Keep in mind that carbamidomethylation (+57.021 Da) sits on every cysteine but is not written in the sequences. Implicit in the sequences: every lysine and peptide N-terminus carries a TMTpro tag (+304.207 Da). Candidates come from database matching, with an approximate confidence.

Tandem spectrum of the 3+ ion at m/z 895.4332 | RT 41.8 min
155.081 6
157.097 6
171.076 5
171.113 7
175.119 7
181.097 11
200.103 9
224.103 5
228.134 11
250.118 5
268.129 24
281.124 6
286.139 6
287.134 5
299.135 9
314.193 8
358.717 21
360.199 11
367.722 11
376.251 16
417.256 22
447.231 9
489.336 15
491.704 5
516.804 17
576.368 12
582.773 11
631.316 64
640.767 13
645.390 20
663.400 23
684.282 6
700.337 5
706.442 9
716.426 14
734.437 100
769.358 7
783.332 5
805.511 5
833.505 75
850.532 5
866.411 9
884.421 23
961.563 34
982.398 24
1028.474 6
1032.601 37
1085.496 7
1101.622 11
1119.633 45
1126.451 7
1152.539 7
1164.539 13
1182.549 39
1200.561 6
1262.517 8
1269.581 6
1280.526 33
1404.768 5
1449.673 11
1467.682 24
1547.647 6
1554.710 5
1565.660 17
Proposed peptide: ALSSAVQASPTSPGGSPSS[+79.9663]PSSGQR, 0.98
Precursor error: +0.1 ppm | Matched intensity: 82% | Bonds covered: 17 of 24 | Protein: Histone-lysine N-methyltransferase 2A (KMT2A, Q03164) | Taxon: Homo sapiens | Order not shown by the fragments: P10-T11, P13-G14, G15-S16, P17-S19, P20-S21, G23-Q24
Fragment matches: 155.081 -> internal-PG; 171.113 -> internal-AV; 175.119 -> y1; 200.103 -> internal-QA; 228.134 -> internal-VQ; 268.129 -> internal-SPT-H2O; 286.139 -> internal-SPT; 287.134 -> internal-QAS; 299.135 -> internal-SPGG; 360.199 -> y3; 376.251 -> b1; 447.231 -> y4; 489.336 -> b2; 491.704 -> y9++; 576.368 -> b3; 631.316 -> y6; 640.767 -> y13++; 645.390 -> b4-H2O; 663.400 -> b4; 684.282 -> y14++; 700.337 -> y7-H3PO4; 706.442 -> a5; 716.426 -> b5-H2O; 734.437 -> b5; 783.332 -> y16++; 805.511 -> a6; 833.505 -> b6; 884.421 -> y9-H3PO4; 961.563 -> b7; 982.398 -> y9; 1028.474 -> y11-H3PO4; 1032.601 -> b8; 1085.496 -> y12-H3PO4; 1101.622 -> b9-H2O; 1119.633 -> b9; 1126.451 -> y11; 1182.549 -> y13-H3PO4; 1262.517 -> y13-H2O; 1269.581 -> y14-H3PO4; 1280.526 -> y13; 1404.768 -> b12; 1467.682 -> y16-H3PO4; 1547.647 -> y16-H2O; 1554.710 -> y17-H3PO4; 1565.660 -> y16

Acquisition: Organism of origin: Homo sapiens. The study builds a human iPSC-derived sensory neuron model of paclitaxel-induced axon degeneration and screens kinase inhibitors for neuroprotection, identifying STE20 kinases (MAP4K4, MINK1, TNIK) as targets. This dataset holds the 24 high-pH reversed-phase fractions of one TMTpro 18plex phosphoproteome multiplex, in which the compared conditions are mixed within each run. Sample details: run type: fraction series; extract: Fe-NTA phosphopeptide enrichment; fraction: 12. The digesting enzyme was trypsin. Instrument used: Orbitrap Ascend. Fragmentation used: HCD.